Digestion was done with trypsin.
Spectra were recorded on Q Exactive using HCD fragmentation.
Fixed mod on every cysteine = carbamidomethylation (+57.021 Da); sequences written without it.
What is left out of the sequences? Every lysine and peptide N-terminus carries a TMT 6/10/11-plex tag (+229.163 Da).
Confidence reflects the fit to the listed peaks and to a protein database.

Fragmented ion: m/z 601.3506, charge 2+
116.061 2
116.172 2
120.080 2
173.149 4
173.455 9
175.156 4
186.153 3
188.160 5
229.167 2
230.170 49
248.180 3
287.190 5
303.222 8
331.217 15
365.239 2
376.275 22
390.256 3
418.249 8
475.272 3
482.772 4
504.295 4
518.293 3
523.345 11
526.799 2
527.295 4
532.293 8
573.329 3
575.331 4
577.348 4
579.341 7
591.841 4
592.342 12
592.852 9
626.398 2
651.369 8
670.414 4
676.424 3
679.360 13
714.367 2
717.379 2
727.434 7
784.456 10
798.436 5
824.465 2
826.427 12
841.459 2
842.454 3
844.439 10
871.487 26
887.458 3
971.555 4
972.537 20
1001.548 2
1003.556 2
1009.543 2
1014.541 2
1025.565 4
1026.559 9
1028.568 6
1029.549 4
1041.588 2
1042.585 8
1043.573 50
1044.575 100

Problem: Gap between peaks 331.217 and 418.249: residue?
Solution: The peaks are 87.032 apart, matching serine (S) with residue mass 87.032.

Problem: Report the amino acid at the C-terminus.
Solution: K, that is, lysine.

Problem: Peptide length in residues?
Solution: Length: 7 residues.

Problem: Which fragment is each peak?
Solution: 376.28 [y1] | 523.35 [y2] | 670.41 [y3] | 727.43 [y4] | 784.46 [y5] | 871.49 [y6] | 331.22 [b1] | 418.25 [b2] | 475.27 [b3] | 532.29 [b4] | 679.36 [b5] | 826.43 [b6] | 303.22 [a1] | 390.26 [a2] | 504.30 [a4] | 651.37 [a5] | 798.44 [a6] | 592.34 [parent-H2O(2+)] | 120.08 [imm F] | 230.17 [cleaved tag]

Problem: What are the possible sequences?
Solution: TSGGFFK
Confidence: high

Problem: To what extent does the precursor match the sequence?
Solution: The calculated m/z comes out at 601.3527, for an error of -3.5 ppm.

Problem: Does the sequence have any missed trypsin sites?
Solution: None were missed.

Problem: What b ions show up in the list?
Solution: b1, b2, b3, b4, b5 and b6.